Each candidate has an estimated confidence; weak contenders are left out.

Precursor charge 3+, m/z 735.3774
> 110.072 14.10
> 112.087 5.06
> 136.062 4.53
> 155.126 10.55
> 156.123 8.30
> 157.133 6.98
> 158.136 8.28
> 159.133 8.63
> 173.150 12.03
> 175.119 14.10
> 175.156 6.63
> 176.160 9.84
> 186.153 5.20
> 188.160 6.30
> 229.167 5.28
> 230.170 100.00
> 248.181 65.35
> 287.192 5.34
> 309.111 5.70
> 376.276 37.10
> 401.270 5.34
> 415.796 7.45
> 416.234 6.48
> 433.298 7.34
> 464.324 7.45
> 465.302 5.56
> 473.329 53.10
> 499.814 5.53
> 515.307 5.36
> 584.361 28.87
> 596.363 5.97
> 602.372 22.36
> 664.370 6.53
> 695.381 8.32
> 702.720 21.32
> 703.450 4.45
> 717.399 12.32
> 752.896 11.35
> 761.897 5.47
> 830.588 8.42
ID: (+229.16)-GRK(+229.16)ES(+79.97)EFDDEPK(+229.16)
Certainty: very high
PTMs: a TMT 6/10/11-plex tag on the N-terminus, a TMT 6/10/11-plex tag on K3, phosphorylation on S5 and a TMT 6/10/11-plex tag on K12; Calculated monoisotopic mass: 2203.1131 Da; Error: -1.2 ppm; Protein's organism: Homo sapiens; Neutral mass: 2203.110 Da; Order taken from the database: R2-E4, S5-D8
Fragment assignments: 230.17 -> whole tag, 473.33 -> y2, 376.28 -> y1, 584.36 -> y3-H2O, 602.37 -> y3, 702.72 -> p-H3PO4^3, 717.40 -> y4, 752.90 -> b9-H3PO4^2, 695.38 -> b8-H3PO4^2, 465.30 -> b4^2, 499.81 -> b5-H3PO4^2, 287.19 -> b1, 112.09 -> Imm-R-NH3

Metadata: The sample was sourced from Homo sapiens. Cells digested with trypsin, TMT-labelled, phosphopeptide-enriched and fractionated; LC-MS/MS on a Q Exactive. Sample conditions: strain: MCF-7; material: cells; mixed conditions: estrogen; estrogen plus rapamycin. Instrument of acquisition: Q Exactive.